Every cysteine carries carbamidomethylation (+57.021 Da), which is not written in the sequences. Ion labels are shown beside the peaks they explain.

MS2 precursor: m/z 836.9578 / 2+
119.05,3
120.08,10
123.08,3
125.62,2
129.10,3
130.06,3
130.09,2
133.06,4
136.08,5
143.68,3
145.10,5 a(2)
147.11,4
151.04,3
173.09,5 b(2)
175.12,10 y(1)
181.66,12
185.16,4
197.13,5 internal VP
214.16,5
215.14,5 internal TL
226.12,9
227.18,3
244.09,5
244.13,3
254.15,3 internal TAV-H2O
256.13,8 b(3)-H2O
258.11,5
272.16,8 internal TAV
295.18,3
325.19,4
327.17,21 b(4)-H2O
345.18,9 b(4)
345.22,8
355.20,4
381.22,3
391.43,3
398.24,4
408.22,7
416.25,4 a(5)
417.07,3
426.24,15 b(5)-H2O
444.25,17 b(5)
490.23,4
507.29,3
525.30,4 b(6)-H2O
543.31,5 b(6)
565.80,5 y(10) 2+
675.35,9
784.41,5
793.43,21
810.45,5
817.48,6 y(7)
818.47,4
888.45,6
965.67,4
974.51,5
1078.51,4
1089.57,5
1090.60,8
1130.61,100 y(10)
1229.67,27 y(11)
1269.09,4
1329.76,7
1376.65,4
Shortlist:
1) TATAVVPTDSTLLVER (prob. 0.90)
Mods: none
Matched intensity: 53%
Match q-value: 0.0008
Taxon: Mycobacterium tuberculosis
Observed mass: 1671.901 Da
Stretches of unproven order: T1-A2, T3-A4, P7-D9, S10-E15

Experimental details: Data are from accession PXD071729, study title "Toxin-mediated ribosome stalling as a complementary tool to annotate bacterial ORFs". Sample origin: Mycobacterium tuberculosis H37Rv. Digestion of the proteins employed trypsin. Mass spectrometer: Orbitrap Eclipse.